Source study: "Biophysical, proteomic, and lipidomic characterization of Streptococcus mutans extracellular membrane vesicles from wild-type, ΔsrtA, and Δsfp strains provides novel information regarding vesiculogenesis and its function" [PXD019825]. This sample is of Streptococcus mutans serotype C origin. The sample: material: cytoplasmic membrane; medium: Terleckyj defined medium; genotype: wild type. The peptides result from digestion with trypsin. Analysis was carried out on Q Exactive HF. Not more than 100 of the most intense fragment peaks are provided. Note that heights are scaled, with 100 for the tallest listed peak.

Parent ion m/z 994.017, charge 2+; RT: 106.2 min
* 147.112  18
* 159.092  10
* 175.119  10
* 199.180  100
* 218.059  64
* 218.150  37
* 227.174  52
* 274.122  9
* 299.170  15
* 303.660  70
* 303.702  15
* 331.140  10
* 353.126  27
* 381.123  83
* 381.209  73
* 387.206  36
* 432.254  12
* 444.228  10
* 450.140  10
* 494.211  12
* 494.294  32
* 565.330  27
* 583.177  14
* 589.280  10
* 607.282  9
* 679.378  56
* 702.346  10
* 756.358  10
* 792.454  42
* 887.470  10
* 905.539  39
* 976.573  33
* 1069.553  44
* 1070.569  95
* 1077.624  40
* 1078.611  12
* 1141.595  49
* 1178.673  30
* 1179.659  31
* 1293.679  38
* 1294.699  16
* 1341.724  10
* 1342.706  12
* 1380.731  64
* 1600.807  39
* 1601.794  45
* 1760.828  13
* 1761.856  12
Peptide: IIC[Carbamidomethyl]GYSDTTALLNAIYAK
Posterior probability: 99%
Next best: n/a
Calculated mass: 1986.0132 Da | Intensity explained: 65% | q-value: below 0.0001 | Protein match: LD-carboxypeptidase (IGS65_006985, A0AAX1K178) | Protein positions: 105-122
Fragment assignments: 147.112 -> y1, 199.180 -> a2, 218.059 -> internal-C[Carbamidomethyl]G, 218.150 -> y2, 227.174 -> b2, 274.122 -> internal-IC[Carbamidomethyl], 299.170 -> internal-LNA, 331.140 -> internal-IC[Carbamidomethyl]G, 381.123 -> internal-C[Carbamidomethyl]GY, 381.209 -> y3, 387.206 -> b3, 444.228 -> b4, 494.294 -> y4, 565.330 -> y5, 589.280 -> b5-H2O, 607.282 -> b5, 679.378 -> y6, 792.454 -> y7, 905.539 -> y8, 976.573 -> y9, 1077.624 -> y10, 1178.673 -> y11, 1293.679 -> y12, 1380.731 -> y13, 1600.807 -> y15, 1760.828 -> y16